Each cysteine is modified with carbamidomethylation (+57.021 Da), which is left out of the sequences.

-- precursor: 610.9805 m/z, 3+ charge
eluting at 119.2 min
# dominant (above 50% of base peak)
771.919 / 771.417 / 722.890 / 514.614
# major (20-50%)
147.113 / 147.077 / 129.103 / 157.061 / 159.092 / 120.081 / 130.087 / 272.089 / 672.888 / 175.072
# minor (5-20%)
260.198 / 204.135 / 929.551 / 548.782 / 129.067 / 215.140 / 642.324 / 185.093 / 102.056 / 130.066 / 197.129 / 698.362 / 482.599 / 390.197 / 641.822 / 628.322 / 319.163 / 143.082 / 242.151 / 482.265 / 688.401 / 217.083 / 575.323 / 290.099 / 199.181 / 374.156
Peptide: SSDPPFEVRGANQWIK (0.90)
Monoisotopic mass: 1829.9060 Da
Source protein: Pyruvate dehydrogenase E1 component subunit alpha, somatic form, mitochondrial (PDHA1, P08559)
Location: 370-385
Organism: Homo sapiens
Precursor neutral mass: 1829.920 Da
Order not shown by the fragments: P5-W14
Ion assignments: 771.919 y13++ iso1, 771.417 y13++, 722.890 y12++, 514.614 y13+++, 147.113 y1, 147.077 a2, 129.103 y1-H2O, 157.061 b2-H2O, 159.092 imm. W, 120.081 imm. F, 130.087 y1-NH3, 272.089 b3-H2O, 175.072 b2, 260.198 y2, 129.067 internal-GA, 102.056 imm. E, 290.099 b3

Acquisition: The sample derives from Homo sapiens. These are HCD spectra.